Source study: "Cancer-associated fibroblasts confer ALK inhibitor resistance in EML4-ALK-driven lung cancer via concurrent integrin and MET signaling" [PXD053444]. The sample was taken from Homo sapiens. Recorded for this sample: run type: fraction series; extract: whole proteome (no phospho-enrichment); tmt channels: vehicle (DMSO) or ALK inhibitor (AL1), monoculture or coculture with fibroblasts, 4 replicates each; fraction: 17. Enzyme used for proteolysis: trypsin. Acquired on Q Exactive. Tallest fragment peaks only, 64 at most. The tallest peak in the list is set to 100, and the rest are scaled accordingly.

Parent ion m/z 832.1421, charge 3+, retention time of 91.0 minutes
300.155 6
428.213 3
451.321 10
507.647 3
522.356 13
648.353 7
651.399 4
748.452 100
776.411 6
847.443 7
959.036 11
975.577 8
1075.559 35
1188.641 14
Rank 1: (+304.21)-DDIQALDIFLANLPEAK(+304.21) [secure]
Modified residues: a TMTpro tag on the N-terminus and a TMTpro tag on K17 | Theoretical neutral mass: 2493.3976 Da | Precursor mass error: +2.8 ppm | Matched intensity: 94% | Bonds covered: 10 of 16 | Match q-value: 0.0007 | From protein: E3 ubiquitin-protein ligase RNF213 (RNF213, Q63HN8) | Taxon: Homo sapiens | Residues whose order the peaks leave open: D1-I3, L6-D7, F9-A11, N12-L13
What each peak is: 300.16 internal ALD; 428.21 internal DIQA; 451.32 y1+; 522.36 y2+; 648.35 b3+; 651.40 y3+; 748.45 y4+; 776.41 b4+; 847.44 b5+; 975.58 y6+; 1075.56 b7+; 1188.64 b8+